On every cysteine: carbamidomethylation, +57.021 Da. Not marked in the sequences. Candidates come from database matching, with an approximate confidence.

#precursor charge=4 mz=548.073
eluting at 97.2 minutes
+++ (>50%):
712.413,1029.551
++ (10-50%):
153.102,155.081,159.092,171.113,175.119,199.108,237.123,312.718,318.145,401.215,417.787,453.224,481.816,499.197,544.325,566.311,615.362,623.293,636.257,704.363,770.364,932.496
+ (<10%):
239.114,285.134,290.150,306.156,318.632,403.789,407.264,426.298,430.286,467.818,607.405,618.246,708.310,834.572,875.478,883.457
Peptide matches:
- RRVIVPIQPTPGYPAHFIK (confidence 0.99)
Modified residues: none
Molecular formula: C104H165N29O23
Monoisotopic mass: 2188.2633 Da
Share of listed intensity explained: 68%
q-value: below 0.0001
Protein: Uncharacterized protein (LtaPh_0302100, A0A640K950)
Species: Leishmania tarentolae
Order not fixed by the main ion series: R1-V5, P6-I7, P9-T10, F17-K19
Fragment annotation: 155.081 (int PG) | 171.113 (int PT-CO) | 199.108 (int PT) | 285.134 (int HF) | 306.156 (int PAH) | 312.718 (b5^2+) | 318.145 (int PGY) | 407.264 (y3) | 417.787 (b7^2+) | 453.224 (int PAHF) | 481.816 (b8^2+) | 544.325 (y4) | 566.311 (int PAHFI) | 607.405 (b5-NH3) | 615.362 (y5) | 623.293 (int PGYPAH) | 712.413 (y6) | 834.572 (b7) | 875.478 (y7) | 932.496 (y8) | 1029.551 (y9)

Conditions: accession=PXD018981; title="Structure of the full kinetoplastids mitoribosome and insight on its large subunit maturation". Organisms in this study: Leishmania tarentolae and Trypanosoma cruzi cruzi. Cryo-EM study of mitoribosomes purified from the kinetoplastid parasites Leishmania tarentolae and Trypanosoma cruzi. Proteomics of the purified mitoribosome samples identifies their protein composition. The two species are analysed separately, without a treatment comparison. Proteins were cut into peptides with trypsin. The instrument was Q Exactive, and the fragmentation method was HCD.